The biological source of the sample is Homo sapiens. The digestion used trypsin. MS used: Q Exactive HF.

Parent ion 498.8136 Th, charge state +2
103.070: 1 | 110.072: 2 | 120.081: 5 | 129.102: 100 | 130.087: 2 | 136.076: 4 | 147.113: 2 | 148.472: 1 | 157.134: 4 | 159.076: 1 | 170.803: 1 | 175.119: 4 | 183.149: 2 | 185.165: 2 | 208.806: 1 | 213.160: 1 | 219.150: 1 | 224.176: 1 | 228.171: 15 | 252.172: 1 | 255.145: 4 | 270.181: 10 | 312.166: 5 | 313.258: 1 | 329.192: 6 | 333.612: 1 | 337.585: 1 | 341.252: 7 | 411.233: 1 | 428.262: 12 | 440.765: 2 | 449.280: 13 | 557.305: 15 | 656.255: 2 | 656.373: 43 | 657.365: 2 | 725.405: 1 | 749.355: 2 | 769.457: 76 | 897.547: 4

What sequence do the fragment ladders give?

Since the precursor at m/z 498.8136 has charge 2+, its neutral mass is 995.613 Da.

y series, reading in from the C-terminus, initial value water plus a proton (19.018):
y1 175.119: +156.101 = R
y3 329.192: +154.073 = a gap consistent with G + P
y4 428.262: +99.070 = V
y5 557.305: +129.043 = E
y6 656.373: +99.068 = V
y7 769.457: +113.084 = L/I
y8 897.547: +128.090 = K
Remaining mass between the last y ion and MH+: 99.07 = V

Reading the b ions from the N-terminus, with a proton (1.007) as the start:
b2 228.171: +227.164 = a gap consistent with K + V
b3 341.252: +113.081 = L/I

Combined: VKLVEV[154.073]R. These steps give only the mass of each gap. Mass does not tell L from I, so L stands for either.

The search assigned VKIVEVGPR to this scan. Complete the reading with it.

154.073 Da is GP, whose residues add up to 154.074.
Calculated mass 995.613 Da; observed 995.613 Da.

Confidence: firm, 99%
Ions assigned: 769.457 (y7) | 656.373 (y6) | 228.171 (b2) | 557.305 (y5) | 449.280 (y8^2) | 428.262 (y4) | 341.252 (b3) | 329.192 (y3) | 312.166 (y3-17) | 175.119 (y1) | 255.145 (y2-17) | 897.547 (y8) | 185.165 (internal IV-28) | 440.765 (y8-17^2) | 213.160 (internal IV) | 411.233 (y4-17) | 313.258 (a3)